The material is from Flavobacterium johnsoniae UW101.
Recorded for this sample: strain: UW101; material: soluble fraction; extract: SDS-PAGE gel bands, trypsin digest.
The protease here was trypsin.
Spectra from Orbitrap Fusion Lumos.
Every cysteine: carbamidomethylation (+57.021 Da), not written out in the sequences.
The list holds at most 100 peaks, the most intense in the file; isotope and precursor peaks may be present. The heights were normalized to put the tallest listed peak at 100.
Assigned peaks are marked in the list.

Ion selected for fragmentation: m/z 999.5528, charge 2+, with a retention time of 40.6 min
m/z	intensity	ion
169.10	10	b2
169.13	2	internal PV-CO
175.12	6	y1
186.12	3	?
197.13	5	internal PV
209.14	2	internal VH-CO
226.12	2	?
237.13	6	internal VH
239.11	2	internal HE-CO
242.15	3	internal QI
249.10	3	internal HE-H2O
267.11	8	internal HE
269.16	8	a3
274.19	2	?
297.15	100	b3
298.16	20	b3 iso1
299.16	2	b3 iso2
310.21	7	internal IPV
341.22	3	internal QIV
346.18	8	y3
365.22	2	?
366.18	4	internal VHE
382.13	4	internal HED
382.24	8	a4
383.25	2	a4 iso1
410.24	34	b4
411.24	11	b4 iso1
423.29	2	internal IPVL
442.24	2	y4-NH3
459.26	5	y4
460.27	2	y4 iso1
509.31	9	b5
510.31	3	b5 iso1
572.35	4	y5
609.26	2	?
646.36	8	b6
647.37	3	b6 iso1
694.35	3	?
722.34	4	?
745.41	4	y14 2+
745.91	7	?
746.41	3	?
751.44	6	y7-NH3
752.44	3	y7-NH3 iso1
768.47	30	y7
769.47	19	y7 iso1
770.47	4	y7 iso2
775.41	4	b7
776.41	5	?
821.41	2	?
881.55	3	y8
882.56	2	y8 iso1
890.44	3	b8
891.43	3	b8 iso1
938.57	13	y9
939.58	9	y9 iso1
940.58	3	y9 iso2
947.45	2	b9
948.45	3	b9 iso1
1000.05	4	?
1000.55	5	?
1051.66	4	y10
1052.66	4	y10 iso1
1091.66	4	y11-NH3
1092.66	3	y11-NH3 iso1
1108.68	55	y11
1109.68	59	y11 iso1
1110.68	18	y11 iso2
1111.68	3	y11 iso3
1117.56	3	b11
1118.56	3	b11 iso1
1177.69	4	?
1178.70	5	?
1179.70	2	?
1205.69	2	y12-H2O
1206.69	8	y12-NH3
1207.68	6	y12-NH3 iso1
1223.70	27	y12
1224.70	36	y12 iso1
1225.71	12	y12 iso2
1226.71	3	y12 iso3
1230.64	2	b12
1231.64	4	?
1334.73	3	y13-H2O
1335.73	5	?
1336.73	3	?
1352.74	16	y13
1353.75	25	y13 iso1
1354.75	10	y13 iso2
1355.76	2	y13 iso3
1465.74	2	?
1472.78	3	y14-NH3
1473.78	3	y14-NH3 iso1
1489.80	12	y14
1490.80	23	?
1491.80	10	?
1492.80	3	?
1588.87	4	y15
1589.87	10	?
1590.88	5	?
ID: [Delta:H(2)C(2)]-AAQIVHEDGIGIPVLLGNR
Estimated probability: 0.85
Other possibilities: -
Modified residues: an acetaldehyde adduct on the N-terminus; Precursor error: -7.4 ppm; Explained intensity: 86%; Cleavages seen: 15 of 18; Precursor neutral mass: 1997.091 Da; Order not shown by the fragments: A1-A2, P13-V14, G17-N18